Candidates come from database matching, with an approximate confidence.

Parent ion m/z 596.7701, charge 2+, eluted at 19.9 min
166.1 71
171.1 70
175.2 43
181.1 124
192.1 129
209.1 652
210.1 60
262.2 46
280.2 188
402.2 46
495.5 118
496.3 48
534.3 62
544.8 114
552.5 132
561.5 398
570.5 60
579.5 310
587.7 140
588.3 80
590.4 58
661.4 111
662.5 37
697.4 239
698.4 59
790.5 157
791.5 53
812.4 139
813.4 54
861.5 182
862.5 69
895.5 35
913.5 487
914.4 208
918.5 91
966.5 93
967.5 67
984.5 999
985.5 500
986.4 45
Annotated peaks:
y1 +R 175.2
y5 534.3
y6 +Y 697.4
y7 +D 812.4
y8 +T 913.5
y9 +A 984.5
y10(2+) +H 561.5
b2 +AH 209.1
b3 +A 280.2
y8-H2O 895.5
y9-H2O 966.5
y10-H2O(2+) 552.5
b2-NH3 192.1
a2 181.1
prec-H2O(2+) 587.7
y6+i 698.4
y7+i 813.4
y9+i 985.5
Possible peptides:
#1 AHATDYSNASR (confidence 99%)
PTMs: none; Elemental formula: C48H73N17O19; Backbone bonds with an ion: 7 of 10; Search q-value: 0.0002; Measured neutral mass: 1191.526 Da

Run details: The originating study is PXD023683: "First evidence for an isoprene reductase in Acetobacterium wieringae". The sample: organism: enrichment culture (Acetobacterium wieringae and Comamonas sp.); material: cells; medium: H2/bicarbonate minimal medium; treatment: no isoprene; time: 10 days. The peptides come from proteins digested with trypsin. Instrument: Orbitrap Fusion Lumos, HCD. The fragment scans are low resolution (about ±0.5 m/z).